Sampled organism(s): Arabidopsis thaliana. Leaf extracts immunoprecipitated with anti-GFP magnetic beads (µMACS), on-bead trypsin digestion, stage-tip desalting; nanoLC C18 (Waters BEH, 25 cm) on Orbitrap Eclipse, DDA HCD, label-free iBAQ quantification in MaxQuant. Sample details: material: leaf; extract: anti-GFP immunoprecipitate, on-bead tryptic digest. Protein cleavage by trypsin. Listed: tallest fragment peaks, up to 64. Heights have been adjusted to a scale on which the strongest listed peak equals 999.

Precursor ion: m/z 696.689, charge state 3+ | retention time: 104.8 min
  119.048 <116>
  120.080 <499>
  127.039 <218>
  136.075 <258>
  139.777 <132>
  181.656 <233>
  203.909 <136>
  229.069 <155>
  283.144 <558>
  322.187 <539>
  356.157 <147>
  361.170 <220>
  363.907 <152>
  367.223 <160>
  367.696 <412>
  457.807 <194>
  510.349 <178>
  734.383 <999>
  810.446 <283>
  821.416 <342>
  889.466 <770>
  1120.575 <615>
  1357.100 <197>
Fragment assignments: 120.080: imm. F, 136.075: imm. Y, 283.144: a_2, 322.187: y_2, 367.696: y_6++, 734.383: y_6, 889.466: y_16++, 1120.575: b_10
Matches:
1. FYSGRPIIADFSPVTDFR | 90%
Elemental formula: C98H142N24O27
Theoretical neutral mass: 2087.0476 Da
Measured neutral mass: 2087.045 Da
Order not fixed by the main ion series: F1-Y2, S3-D10, F11-S12, P13-D16, F17-R18